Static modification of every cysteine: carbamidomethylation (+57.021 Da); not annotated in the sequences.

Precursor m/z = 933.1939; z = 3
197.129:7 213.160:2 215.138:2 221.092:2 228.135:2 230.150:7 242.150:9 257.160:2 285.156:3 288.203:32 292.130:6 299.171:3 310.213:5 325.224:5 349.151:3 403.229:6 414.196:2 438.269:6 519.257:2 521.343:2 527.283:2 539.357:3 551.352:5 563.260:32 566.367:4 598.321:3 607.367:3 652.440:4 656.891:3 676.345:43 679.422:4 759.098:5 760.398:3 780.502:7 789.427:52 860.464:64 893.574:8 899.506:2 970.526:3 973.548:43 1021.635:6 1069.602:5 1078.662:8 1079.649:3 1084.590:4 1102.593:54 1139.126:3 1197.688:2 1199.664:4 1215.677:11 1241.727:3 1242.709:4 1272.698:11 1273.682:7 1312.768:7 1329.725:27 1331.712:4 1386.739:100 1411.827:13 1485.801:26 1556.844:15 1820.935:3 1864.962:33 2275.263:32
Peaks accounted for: 197.129 is b2-H2O, 213.160 is internal-VI, 215.138 is b2, 221.092 is internal-GY, 228.135 is internal-AVG, 230.150 is internal-TK, 242.150 is internal-IQ, 285.156 is internal-AVGG, 288.203 is y2, 292.130 is internal-GYA, 299.171 is internal-IQG, 310.213 is internal-PVI, 325.224 is b3-H2O, 349.151 is internal-QGY, 403.229 is y3, 438.269 is internal-PVIGA, 521.343 is b5-H2O, 539.357 is b5, 551.352 is internal-PVIGAI, 563.260 is y4, 652.440 is b6, 656.891 is b13^2+, 676.345 is y5, 780.502 is b8, 789.427 is y6, 860.464 is y7, 893.574 is b9, 973.548 is y8, 1021.635 is b10, 1078.662 is b11, 1084.590 is y9-H2O, 1102.593 is y9, 1215.677 is y10, 1241.727 is b12, 1272.698 is y11, 1312.768 is b13, 1329.725 is y12, 1386.739 is y13, 1411.827 is b14, 1485.801 is y14, 1556.844 is y15
Candidates, best first:
  LTKPVIGAIQGYAVGGGLELALLCDLR | 99%
Modified residues: only the fixed ones | Molecular formula: C126H213N33O36S | Theoretical neutral mass: 2796.5572 Da | Source protein: Uncharacterized protein (NEMVEDRAFT_v1g175175, A7SWZ6) | Position in protein: 123-149 | Stretches of unproven order: L1-T2, K3-V5, G7-A8, L26-R27

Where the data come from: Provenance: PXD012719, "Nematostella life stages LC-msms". Material from Nematostella vectensis was analysed. Protease for the digest: trypsin. For these measurements the instrument was Q Exactive. Charge deconvolution was applied to those fragments whose charge was readable.